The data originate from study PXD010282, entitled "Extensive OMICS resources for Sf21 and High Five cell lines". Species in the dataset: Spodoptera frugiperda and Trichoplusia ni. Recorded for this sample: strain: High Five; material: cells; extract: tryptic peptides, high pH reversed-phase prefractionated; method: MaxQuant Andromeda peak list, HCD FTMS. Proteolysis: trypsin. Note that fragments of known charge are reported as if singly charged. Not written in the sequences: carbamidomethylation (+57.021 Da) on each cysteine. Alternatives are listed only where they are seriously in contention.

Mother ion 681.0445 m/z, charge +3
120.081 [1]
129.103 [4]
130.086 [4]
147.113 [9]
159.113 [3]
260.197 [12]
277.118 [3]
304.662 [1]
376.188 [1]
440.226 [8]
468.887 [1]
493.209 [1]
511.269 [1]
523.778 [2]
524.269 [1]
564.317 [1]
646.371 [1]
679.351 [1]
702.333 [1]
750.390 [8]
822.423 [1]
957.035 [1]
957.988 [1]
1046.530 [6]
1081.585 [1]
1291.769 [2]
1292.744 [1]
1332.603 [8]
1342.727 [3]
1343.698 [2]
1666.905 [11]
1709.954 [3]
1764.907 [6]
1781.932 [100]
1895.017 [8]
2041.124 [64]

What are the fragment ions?
- 129.103: y1-18
- 130.086: y1-17
- 147.113: y1
- 260.197: y2
- 304.662: b6^2+
- 440.226: b4
- 511.269: b5
- 646.371: y11^2+
- 679.351: b7
- 750.390: b8
- 1666.905: b16
- 1764.907: b17-17
- 1781.932: b17
- 1895.017: b18
- 2041.124: precursor

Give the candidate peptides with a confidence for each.
#1 RAPDAPAAPLPRPQLDDIK, almost certain, 99%

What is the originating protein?
Steroid hormone receptor ERR1 isoform X1 (LOC113492479, A0A7E5VBS5, Trichoplusia ni), residues 215 to 233.